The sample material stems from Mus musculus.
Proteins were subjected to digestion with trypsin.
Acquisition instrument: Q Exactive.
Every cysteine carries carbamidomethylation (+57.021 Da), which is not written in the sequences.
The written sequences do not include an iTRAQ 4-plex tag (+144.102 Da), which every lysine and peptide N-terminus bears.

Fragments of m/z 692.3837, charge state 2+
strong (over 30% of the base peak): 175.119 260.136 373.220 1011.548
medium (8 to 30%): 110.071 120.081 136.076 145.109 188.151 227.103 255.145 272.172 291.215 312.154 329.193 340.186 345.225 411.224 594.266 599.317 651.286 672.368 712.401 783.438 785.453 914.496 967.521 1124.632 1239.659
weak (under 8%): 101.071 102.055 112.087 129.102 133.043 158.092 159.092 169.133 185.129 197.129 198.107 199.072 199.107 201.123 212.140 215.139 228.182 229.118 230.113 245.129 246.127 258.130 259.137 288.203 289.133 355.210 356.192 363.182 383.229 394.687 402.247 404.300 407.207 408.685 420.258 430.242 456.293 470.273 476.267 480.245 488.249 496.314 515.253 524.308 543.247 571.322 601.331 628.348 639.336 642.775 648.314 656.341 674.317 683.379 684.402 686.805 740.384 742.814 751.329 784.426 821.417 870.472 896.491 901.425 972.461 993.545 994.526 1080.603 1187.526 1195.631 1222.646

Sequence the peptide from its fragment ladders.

The precursor ion (m/z 692.3837, charge 2+) has a neutral mass of 1382.753 Da.

y series, read from the C-terminus, starting from water plus a proton (19.018):
y1 175.119: +156.101 = R
y2 272.172: +97.053 = P
y4 488.249: +216.077 = a gap, perhaps D + T, or E + S
y5 601.331: +113.082 = L/I
y6 672.368: +71.037 = A
y7 785.453: +113.085 = L/I
y8 914.496: +129.043 = E
y10 1124.632: +210.136 = a gap, perhaps L/I + P
Delta mass, final y ion to intact peptide (MH+): 259.13 = D with the terminal +144.10

Stepping through the b ions from the N-terminus, beginning from a proton (1.007):
b1 260.136: +259.129 = D with the terminal +144.10
b2 373.220: +113.084 = L/I
b3 470.273: +97.053 = P
b4 599.317: +129.044 = E
b5 712.401: +113.084 = L/I
b6 783.438: +71.037 = A
b8 1011.548: +228.110 = a gap, perhaps D + L/I, or E + V, or M + P
Whole peptide (MH+, less water) minus the last b ion: 354.20 = a gap, left open

Between the cleavages of b 1011.548 and y 488.249, by the precursor mass: 115.03 = D
Between the cleavages of b 1011.548 and y 272.172, by the precursor mass: 101.05 = T

Sequence matched: DLPELALDTPR (theoretical mass 1382.753 Da). The steps do not tell L from I, so the letters chosen there are not shown by the ladders.

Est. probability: 99%
Ions assigned:
1011.55: b(8)
260.14: b(1)
373.22: b(2)
175.12: y(1)
785.45: y(7)
1124.63: y(10)
255.15: y(2)-NH3
599.32: b(4)
672.37: y(6)
914.50: y(8)
227.10: internal-PE
345.23: a(2)
272.17: y(2)
712.40: b(5)
340.19: internal-LPE
411.22: internal-PELA
783.44: b(6)
145.11: tag ion
639.34: internal-PELALD
601.33: y(5)
488.25: y(4)
158.09: y(1)-NH3
199.11: internal-TP
571.32: a(4)
201.12: internal-LD-CO
994.53: y(9)-NH3
355.21: b(2)-H2O
356.19: y(3)-NH3
993.55: b(8)-H2O
524.31: internal-PELAL
684.40: a(5)
229.12: internal-LD
102.06: imm E
683.38: parent-H2O²⁺
896.49: y(8)-H2O
112.09: imm R-NH3
470.27: b(3)
185.13: internal-LA